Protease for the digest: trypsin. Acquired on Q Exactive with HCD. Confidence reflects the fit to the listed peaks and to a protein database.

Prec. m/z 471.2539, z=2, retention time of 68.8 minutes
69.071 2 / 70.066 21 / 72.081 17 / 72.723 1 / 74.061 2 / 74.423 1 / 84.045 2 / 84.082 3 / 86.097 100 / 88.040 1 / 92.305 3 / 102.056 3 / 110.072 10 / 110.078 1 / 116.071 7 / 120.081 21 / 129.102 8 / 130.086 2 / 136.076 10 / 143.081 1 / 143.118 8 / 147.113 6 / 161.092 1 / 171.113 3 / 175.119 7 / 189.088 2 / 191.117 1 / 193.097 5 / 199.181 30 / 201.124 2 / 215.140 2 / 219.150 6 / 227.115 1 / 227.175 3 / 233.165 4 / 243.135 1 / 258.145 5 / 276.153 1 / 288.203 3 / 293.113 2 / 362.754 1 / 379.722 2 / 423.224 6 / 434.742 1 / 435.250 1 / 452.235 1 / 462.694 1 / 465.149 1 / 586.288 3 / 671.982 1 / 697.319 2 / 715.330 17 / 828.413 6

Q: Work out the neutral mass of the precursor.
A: Result 940.493 Da; calc: (m/z − 1.00728) × 2.

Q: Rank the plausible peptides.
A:
1. IIEYFEK (very strong, 99%)

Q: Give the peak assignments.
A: 147.113 is y1, 276.153 is y2, 423.224 is y3, 586.288 is y4, 715.330 is y5, 828.413 is y6, 227.175 is b2, 129.102 is y1-H2O, 130.086 is y1-NH3, 258.145 is y2-H2O, 697.319 is y5-H2O, 199.181 is a2, 215.140 is int IE-CO, 243.135 is int IE, 293.113 is int EY, 84.045 is imm(E-H2O), 84.082 is imm(K-NH3), 86.097 is imm(L/I), 102.056 is imm(E), 120.081 is imm(F), 136.076 is imm(Y)

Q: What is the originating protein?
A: ATP-binding cassette sub-family C member 4 (Abcc4, E9Q236), residues 116 to 122.

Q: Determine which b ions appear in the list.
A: b2.